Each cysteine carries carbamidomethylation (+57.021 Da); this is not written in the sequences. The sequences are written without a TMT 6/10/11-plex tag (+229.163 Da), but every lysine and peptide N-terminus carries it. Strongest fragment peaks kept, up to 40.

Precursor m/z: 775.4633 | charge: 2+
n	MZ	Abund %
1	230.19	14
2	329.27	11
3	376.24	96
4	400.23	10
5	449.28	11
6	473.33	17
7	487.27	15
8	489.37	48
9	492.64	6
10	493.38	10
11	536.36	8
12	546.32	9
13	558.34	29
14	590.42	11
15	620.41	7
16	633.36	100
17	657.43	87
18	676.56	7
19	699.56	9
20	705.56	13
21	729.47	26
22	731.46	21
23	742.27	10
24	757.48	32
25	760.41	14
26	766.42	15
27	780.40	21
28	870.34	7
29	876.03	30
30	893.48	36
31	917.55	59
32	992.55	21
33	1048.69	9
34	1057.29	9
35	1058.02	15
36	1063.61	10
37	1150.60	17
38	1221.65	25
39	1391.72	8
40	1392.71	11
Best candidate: VASAVLFPCK
Posterior probability: 0.99
Calculated mass: 1548.9104 Da | Error: +1.1 ppm | Intensity explained: 61% | Protein match: E3 ubiquitin-protein ligase SIAH2 (SIAH2, O43255) | Taxon: Homo sapiens | Neutral mass: 1548.912 Da | Order not fixed by the main ion series: none
Peak identities: 329.27 [b1+]; 376.24 [y1+]; 400.23 [b2+]; 487.27 [b3+]; 536.36 [y2+]; 558.34 [b4+]; 633.36 [y3+]; 657.43 [b5+]; 766.42 [p-H2O++]; 780.40 [y4+]; 893.48 [y5+]; 917.55 [b7+]; 992.55 [y6+]; 1063.61 [y7+]; 1150.60 [y8+]; 1221.65 [y9+]

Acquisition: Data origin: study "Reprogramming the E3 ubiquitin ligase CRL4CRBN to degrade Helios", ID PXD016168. The origin of the sample is Homo sapiens. The sample: run type: fraction series; strain: Jurkat; material: cells; health: T-cell acute lymphoblastic leukemia cell line; time: 4 hours; tmt channels: vehicle (DMSO) x3, ALV1 1 µM, ALV2 1 µM; fraction: 4. Enzyme: trypsin. Note that the data were acquired on Orbitrap Fusion Lumos with CID fragmentation. Fragment m/z values are accurate only to about 0.5.